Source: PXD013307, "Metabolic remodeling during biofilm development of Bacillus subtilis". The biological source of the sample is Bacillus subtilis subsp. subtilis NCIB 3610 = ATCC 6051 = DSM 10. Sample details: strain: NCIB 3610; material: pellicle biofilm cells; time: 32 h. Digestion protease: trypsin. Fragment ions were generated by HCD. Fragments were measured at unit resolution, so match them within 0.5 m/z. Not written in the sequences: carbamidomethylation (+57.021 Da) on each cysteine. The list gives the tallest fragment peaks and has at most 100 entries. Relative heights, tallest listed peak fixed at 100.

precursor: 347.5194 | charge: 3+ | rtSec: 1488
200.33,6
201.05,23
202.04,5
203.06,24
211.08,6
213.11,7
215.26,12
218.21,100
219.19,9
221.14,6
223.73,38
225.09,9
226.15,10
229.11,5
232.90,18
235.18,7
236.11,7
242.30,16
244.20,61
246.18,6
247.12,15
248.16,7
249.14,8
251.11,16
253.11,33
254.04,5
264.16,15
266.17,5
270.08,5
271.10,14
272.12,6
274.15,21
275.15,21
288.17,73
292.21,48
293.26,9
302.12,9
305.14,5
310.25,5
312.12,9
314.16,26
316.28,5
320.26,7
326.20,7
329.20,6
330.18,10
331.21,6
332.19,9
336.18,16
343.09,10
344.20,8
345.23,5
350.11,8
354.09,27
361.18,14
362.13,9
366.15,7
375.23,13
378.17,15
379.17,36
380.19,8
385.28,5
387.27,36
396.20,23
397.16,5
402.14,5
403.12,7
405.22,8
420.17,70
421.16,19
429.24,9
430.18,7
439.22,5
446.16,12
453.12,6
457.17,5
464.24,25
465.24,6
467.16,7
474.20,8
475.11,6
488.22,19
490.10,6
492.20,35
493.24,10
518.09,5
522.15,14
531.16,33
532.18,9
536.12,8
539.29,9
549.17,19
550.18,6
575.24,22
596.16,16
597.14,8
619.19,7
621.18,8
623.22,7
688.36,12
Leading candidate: KYSIEAMAK
Chance of being right: 95%
Mods: none
Molecular formula: C46H77N11O14S
Intensity explained: 28%
Bonds covered: 5 of 8
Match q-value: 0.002
Protein: Flotillin-like protein FloT (floT, O32076)
Protein positions: 348-356
Measured neutral mass: 1039.536 Da
Peak identities: 218.21 [y_2]; 420.17 [y_4]; 549.17 [y_5]; 375.23 [y_7^2+]; 292.21 [b_2]; 379.17 [b_3]; 492.20 [b_4]; 274.15 [b_2-18]; 361.18 [b_3-18]; 264.16 [a_2]; 380.19 [b_3 isotope]; 421.16 [y_4 isotope]; 493.24 [b_4 isotope]; 550.18 [y_5 isotope]